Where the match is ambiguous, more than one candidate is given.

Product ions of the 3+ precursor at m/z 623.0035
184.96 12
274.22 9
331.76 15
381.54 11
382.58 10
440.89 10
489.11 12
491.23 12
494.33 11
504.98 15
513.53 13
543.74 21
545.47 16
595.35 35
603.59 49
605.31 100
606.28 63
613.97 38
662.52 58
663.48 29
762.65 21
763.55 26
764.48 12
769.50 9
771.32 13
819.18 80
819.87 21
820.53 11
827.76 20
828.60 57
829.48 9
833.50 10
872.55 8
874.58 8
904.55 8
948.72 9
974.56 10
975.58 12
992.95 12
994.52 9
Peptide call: IVLYQTDASLTPW[Trp->Kynurenin]TVR
Assignment confidence: 85%
Alternative assignments: something else (prob. 15%)
Molecular formula: C85H135N21O26
Calculated monoisotopic mass: 1865.9887 Da
Explained intensity: 37%
Bonds covered: 6 of 15
Source protein: Patatin-like phospholipase domain-containing protein 6 (PNPLA6, Q8IY17)
Neutral mass: 1865.989 Da
Interpreted peaks: 274.22 = y2, 331.76 = y5^2+, 603.59 = b11^2+, 662.52 = y5, 663.48 = y5 13C, 762.65 = y13-H2O^2+, 763.55 = y6, 764.48 = y6 13C, 771.32 = y13^2+, 819.18 = y14-H2O^2+, 833.50 = b7, 904.55 = b8

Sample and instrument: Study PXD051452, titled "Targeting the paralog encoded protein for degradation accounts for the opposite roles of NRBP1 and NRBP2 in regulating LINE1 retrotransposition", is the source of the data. The sample is from Homo sapiens. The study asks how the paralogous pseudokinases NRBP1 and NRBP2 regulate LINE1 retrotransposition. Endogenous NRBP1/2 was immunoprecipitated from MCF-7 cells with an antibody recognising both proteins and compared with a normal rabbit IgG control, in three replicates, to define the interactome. Conditions of this sample: strain: MCF-7; material: cells; extract: immunoprecipitate, in-gel trypsin digest. Enzymatic digestion was performed using trypsin. Fragment masses are of low resolution, good to about 0.5 m/z.